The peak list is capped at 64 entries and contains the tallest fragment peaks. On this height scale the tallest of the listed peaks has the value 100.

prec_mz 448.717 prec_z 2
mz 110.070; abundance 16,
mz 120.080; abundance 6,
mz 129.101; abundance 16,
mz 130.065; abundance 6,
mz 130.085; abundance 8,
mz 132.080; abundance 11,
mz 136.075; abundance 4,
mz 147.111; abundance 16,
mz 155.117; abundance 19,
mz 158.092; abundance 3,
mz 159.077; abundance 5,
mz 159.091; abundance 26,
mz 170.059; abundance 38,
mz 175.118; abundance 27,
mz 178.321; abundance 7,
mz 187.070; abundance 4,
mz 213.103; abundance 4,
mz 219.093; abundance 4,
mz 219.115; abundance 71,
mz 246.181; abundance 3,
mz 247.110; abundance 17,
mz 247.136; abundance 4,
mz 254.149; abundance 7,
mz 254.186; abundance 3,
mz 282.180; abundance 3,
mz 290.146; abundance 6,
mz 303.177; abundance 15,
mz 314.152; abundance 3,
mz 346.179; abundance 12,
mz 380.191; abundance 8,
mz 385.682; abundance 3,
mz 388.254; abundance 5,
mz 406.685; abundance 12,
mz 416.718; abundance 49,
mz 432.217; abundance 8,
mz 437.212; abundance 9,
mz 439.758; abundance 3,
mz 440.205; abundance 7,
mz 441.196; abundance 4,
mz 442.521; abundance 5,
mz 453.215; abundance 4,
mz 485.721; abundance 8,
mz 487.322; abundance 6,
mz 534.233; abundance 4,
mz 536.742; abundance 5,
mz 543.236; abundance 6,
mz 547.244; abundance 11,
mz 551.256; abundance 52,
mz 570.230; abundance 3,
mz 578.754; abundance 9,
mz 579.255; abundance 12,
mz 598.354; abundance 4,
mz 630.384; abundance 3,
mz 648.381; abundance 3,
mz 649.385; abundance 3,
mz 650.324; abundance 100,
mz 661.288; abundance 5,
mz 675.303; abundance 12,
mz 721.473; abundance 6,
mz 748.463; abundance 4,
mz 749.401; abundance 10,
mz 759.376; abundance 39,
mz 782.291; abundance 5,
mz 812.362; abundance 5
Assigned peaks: Imm-F = 120.080, y1-NH3 = 158.092, y1 = 175.118, a2 = 219.115, b2 = 247.110, b3-CH4SO = 282.180, y2 = 290.146, b3 = 346.179, parent-CH4SO^2 = 416.718, y3 = 437.212, parent-NH3^2 = 440.205, y4-NH3 = 534.233, y4 = 551.256, y5 = 650.324, y6 = 749.401
Shortlist:
  M[Oxidation]VVNFDR [confident, 99%]
PTMs: oxidation on M1
Chemical formula: C38H61N11O12S

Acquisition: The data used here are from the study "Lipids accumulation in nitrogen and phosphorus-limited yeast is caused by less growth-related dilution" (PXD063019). Species listed for the study: Yarrowia lipolytica and Rhodotorula toruloides. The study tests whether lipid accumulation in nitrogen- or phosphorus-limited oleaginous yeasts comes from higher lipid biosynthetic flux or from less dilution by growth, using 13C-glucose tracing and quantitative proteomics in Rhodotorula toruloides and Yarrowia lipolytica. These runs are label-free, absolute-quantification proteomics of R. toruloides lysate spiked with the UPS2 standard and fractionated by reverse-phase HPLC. Sample conditions: strain: IFO0880; material: cells; method: label-free data-dependent acquisition, Orbitrap Fusion Lumos. Peptides were generated by digestion with trypsin. For these spectra the fragmentation method was HCD.